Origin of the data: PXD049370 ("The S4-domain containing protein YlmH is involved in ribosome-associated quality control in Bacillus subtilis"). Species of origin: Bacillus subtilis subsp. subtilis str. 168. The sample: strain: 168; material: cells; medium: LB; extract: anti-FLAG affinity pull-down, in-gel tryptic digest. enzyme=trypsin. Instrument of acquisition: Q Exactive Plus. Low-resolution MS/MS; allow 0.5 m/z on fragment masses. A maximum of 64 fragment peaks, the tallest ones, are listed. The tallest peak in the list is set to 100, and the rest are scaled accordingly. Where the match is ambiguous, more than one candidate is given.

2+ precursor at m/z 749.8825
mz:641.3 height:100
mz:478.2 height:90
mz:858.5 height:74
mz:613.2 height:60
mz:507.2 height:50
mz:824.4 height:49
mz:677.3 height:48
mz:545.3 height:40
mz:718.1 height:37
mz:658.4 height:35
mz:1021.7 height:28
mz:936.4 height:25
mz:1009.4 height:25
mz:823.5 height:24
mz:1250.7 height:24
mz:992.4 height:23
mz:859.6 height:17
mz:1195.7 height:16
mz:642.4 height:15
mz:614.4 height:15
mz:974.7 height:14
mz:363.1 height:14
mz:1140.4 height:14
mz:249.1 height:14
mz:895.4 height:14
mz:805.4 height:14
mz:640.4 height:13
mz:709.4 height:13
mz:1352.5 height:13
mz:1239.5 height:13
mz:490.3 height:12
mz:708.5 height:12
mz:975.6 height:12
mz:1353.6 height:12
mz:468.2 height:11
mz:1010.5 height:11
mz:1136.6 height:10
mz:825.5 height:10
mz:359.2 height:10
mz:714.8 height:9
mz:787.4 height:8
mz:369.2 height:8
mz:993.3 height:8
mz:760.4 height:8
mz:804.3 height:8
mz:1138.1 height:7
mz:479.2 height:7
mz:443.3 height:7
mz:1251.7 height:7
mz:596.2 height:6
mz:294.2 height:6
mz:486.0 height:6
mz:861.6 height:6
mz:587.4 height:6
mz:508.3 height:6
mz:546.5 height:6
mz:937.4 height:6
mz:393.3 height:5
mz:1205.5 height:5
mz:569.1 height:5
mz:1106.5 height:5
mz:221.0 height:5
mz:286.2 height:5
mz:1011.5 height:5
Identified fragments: y3 +VIK = 359.2; y5 +GE = 545.3; y6 +L = 658.4; y8 +IS = 858.5; y9 +Y = 1021.7; y10 +D = 1136.6; y10++ = 569.1; y11 +N = 1250.7; b2 +(pyro)-QH = 249.1; b3 +N = 363.1; b4 +D = 478.2; b5 +Y = 641.3; b10 = 1140.4; b11 +V = 1239.5; b12 +I = 1352.5; b12++ = 677.3; y6-H2O = 640.4; b8-H2O = 936.4; a2 = 221.0; a5 = 613.2; b4 isotope = 479.2; y5 isotope = 546.5; b5 isotope = 642.4; y8 isotope = 859.6; y11 isotope = 1251.7; b12 isotope = 1353.6
Candidates:
1) (pyro)-QHNDYISLGEVIK 99%
PTMs: cyclisation to pyroglutamate on the N-terminus
Chemical formula: C67H103N17O22
Precursor error: +2.7 ppm
Source protein: Minor teichoic acid biosynthesis protein GgaB (ggaB, P46918)
Protein positions: 403-415